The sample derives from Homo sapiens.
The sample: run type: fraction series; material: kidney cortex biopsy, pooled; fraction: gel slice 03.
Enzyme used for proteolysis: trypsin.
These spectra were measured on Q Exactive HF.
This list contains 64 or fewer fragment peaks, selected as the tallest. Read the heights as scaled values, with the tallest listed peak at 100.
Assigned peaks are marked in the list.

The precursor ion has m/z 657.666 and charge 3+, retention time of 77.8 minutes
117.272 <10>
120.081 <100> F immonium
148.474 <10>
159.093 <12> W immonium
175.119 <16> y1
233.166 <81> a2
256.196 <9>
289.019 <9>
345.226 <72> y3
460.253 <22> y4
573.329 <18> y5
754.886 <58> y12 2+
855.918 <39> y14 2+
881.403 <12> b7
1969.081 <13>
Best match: FLSDFRDLMSWIN[Deamidated]GIR [90%]
Formula: C90H135N23O25S
Cleavages seen: 7 of 15
Species: Homo sapiens
Precursor neutral mass: 1969.976 Da